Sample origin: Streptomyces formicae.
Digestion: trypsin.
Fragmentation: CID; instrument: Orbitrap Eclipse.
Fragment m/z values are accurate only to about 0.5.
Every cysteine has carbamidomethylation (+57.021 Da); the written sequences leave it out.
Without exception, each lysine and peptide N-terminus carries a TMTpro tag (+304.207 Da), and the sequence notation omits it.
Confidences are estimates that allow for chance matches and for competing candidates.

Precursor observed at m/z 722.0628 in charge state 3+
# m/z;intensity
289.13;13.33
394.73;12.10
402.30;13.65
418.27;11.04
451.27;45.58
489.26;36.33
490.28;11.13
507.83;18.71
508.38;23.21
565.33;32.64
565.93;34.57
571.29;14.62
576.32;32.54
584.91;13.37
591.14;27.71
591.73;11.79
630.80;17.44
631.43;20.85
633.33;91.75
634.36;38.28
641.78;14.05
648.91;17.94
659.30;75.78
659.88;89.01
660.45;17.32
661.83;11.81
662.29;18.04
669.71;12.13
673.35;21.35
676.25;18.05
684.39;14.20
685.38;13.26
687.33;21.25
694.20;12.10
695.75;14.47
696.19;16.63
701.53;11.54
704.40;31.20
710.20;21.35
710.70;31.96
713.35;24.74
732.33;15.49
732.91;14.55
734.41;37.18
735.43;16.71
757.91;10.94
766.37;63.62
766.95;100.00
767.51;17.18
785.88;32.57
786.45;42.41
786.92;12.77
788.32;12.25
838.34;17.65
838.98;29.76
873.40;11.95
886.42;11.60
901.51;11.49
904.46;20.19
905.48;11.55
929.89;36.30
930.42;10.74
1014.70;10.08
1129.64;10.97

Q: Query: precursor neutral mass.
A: Multiplying (m/z − 1.00728) by 3 gives a neutral mass of 2163.167 Da.

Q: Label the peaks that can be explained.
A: 289.13 [y2] | 402.30 [y3] | 489.26 [y4] | 576.32 [y5] | 633.33 [y6] | 734.41 [y7] | 904.46 [y9] | 418.27 [b1] | 788.32 [b4] | 901.51 [b5] | 1014.70 [b6] | 1129.64 [b7] | 630.80 [b8^2] | 659.30 [b9^2] | 766.37 [b11^2] | 785.88 [b12-18^2] | 490.28 [y4 M+1] | 634.36 [y6 M+1] | 735.43 [y7 M+1] | 905.48 [y9 M+1]

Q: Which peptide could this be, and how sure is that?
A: IQNQLLDMGLTGSSINR
Confidence: 0.99

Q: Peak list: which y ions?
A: y2, y3, y4, y5, y6, y7 and y9.

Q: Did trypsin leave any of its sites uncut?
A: None present.

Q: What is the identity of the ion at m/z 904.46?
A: Identity of m/z 904.46: y9 - the last 9 residues (GLTGSSINR), charge 1+.

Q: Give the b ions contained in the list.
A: b1, b4, b5, b6, b7, b8, b9 and b11.